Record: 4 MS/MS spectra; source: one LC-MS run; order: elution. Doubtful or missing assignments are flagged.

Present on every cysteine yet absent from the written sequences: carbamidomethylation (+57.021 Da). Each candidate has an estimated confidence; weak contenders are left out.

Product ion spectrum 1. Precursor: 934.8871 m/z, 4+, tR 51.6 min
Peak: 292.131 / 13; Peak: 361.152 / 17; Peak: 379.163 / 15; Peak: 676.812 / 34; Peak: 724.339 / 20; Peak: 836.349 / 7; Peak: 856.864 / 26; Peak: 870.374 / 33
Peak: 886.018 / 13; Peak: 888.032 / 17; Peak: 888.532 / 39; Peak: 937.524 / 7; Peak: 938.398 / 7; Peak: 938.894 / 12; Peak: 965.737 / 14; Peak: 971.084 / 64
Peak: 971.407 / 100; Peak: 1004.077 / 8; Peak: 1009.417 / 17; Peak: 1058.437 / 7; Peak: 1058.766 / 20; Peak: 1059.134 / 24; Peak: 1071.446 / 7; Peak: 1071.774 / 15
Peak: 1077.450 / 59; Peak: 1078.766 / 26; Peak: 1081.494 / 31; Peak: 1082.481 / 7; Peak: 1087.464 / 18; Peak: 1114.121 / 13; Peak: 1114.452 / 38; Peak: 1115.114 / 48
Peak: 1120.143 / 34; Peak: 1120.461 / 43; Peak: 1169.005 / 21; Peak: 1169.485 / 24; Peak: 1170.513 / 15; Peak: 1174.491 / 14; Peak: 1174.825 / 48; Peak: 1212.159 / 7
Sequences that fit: {"NTYQGFN[Deamidated]GMDRDYGPGSYGGMDRDYGHGSYGGQR": "80%", "NTYQ[Deamidated]GFNGMDRDYGPGSYGGMDRDYGHGSYGGQR": "10%"}
The peaks do not settle the modification site.
Precursor neutral mass: 3735.519 Da
Peak annotations, taking the likeliest candidate: YQ internal at 292.131, b3-H2O at 361.152, b3 at 379.163, y12^2+ at 676.812, y7 at 724.339, y16^2+ at 856.864, b24^3+ at 886.018, y17^2+ at 938.398, y17^2+ 13C at 938.894, y27^3+ at 971.084, y28^3+ at 1009.417, y29^3+ at 1058.437, y29^3+ 13C at 1058.766, y30^3+ at 1077.450, y10 at 1081.494, y21^2+ at 1087.464, y31^3+ at 1120.143, y22^2+ at 1169.005, y32^3+ at 1174.491, y32^3+ 13C at 1174.825

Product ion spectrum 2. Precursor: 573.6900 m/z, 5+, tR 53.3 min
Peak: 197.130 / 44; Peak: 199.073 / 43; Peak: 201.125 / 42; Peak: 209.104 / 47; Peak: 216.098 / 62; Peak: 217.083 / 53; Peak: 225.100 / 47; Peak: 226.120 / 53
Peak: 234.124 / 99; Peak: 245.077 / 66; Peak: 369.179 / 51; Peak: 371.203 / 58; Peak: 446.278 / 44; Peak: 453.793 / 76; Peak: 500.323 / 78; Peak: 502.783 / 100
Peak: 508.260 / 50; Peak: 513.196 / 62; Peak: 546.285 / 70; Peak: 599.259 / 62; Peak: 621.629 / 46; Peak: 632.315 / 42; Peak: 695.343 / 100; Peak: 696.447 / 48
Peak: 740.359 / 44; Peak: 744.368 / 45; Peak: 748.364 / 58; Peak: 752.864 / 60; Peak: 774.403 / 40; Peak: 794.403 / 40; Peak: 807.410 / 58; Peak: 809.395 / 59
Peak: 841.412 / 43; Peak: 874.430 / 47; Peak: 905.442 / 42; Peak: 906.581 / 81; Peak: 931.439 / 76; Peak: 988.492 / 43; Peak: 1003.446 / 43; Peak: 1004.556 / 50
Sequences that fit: {"KLGFTQSQIDEIDHDYERDGLKEK": "60%"}
Precursor neutral mass: 2863.414 Da
Peak annotations: b4 at 446.278, y11^2+ at 695.343, y12^2+ at 752.864, y13^2+ at 809.395, y15^2+ at 931.439

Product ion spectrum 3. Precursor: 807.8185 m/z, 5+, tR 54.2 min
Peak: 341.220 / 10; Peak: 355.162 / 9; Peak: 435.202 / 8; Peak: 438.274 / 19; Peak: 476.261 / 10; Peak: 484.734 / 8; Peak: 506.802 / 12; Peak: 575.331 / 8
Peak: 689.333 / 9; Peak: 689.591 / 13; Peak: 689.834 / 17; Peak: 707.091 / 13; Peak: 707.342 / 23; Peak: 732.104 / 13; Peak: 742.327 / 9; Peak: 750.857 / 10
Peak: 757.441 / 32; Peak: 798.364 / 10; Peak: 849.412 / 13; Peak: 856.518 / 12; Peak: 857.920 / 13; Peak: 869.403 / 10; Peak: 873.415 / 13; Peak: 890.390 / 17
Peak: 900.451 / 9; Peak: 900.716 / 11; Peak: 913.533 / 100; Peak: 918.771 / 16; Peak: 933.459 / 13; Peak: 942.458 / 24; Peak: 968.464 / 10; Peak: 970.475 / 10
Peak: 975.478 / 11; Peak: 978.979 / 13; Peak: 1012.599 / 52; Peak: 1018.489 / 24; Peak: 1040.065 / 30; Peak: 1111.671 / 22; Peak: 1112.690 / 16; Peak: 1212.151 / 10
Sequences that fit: {"KMQQENMKPQEQLTLEPYERDHAVVVGVYRPPPK": "90%"}
Precursor neutral mass: 4034.056 Da
Residues whose order the peaks leave open: K1-M7, P9-Q12, L13-T14, L15-E16, P17-H22, Y29-R30, P32-K34
Peak annotations: y3 at 341.220, PQE internal at 355.162, y4 at 438.274, GVYR internal at 476.261, y9^2+ at 506.802, b6-NH3 at 742.327, b12^2+ at 750.857, y6 at 757.441, b14-NH3^2+ at 849.412, y7 at 856.518, b14^2+ at 857.920, b7 at 890.390, y8 at 913.533, b22^3+ at 918.771, b23^3+ at 942.458, b16-NH3^2+ at 970.475, b24^3+ at 975.478, b16^2+ at 978.979, y9 at 1012.599, b8 at 1018.489, y18^2+ at 1040.065, y10 at 1111.671

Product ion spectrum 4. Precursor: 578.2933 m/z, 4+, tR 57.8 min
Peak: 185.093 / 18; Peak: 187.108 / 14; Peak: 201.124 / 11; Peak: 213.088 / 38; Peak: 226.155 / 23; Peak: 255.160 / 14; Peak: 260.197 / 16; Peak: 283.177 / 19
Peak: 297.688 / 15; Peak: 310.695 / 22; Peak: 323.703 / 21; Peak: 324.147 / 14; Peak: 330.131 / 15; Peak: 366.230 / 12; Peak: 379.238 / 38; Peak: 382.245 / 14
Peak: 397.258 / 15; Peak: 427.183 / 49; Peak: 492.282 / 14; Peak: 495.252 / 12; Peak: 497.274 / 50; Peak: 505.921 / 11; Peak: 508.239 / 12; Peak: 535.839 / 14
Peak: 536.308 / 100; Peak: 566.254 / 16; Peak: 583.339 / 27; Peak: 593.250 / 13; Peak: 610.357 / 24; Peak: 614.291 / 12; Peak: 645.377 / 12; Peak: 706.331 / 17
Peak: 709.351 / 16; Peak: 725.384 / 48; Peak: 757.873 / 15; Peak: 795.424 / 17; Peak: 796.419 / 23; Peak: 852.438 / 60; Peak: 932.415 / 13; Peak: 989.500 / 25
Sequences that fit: {"GPKVDIDAPDVDVHGPDWHLK": "70%", "GPKVDIN[Deamidated]APDVDVHGPDWHLK": "20%"}
More than one peptide fits the precursor and some of the fragments.
Precursor neutral mass: 2309.144 Da
Peak annotations, taking the likeliest candidate: PD-CO internal at 185.093, PD internal at 213.088, PK internal at 226.155, y2 at 260.197, b3 at 283.177, WH internal at 324.147, DVD internal at 330.131, b4 at 382.245, y3 at 397.258, PDVD internal at 427.183, y8^2+ at 495.252, b5 at 497.274, b15^3+ at 505.921, y4 at 583.339, b6 at 610.357, y12^2+ at 709.351, b7 at 725.384, y13^2+ at 757.873, y6 at 795.424, b8 at 796.419, y7 at 852.438, y8 at 989.500

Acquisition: Species: Homo sapiens. Sample conditions: material: cultured colon cancer cells; method: Q Exactive LC-MS/MS. Proteins were subjected to digestion with trypsin. The experiment used HCD for fragmentation.